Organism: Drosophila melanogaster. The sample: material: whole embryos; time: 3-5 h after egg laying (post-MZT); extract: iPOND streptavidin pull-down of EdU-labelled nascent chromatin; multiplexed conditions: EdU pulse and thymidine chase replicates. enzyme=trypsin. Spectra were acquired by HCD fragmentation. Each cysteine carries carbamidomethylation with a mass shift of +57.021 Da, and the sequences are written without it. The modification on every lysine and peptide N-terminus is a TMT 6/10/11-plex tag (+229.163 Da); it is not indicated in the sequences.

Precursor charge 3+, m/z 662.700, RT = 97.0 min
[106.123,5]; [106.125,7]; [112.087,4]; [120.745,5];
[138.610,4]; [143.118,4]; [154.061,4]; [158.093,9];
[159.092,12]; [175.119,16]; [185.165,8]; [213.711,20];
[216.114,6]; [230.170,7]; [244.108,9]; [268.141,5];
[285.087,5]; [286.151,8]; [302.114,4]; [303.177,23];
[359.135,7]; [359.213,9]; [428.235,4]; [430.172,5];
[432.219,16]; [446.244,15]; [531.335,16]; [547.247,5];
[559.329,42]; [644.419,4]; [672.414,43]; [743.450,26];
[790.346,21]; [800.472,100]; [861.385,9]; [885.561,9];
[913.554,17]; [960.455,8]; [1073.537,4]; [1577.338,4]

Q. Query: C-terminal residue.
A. Arginine (R).

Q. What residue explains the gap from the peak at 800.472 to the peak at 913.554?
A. Delta = 113.082; match: leucine or isoleucine (L/I) (residue mass 113.084).

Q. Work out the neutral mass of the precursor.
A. Result 1985.078 Da; calc: (m/z − 1.00728) × 3.

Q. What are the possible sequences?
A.
* ESLLAGIIVAGWDEQR: firm

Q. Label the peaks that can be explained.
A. 112.087 [imm. R-17], 158.093 [y1-17], 159.092 [imm. W], 175.119 [y1], 216.114 [int. GW-28], 230.170 [intact tag], 244.108 [int. GW], 286.151 [y2-17], 302.114 [int. WD], 303.177 [y2], 359.135 [int. GWD], 359.213 [b1], 428.235 [b2-18], 430.172 [int. AGWD], 432.219 [y3], 446.244 [b2], 531.335 [a3], 547.247 [y4], 559.329 [b3], 644.419 [a4], 672.414 [b4], 743.450 [b5], 790.346 [y6], 800.472 [b6], 861.385 [y7], 885.561 [a7], 913.554 [b7], 960.455 [y8], 1073.537 [y9]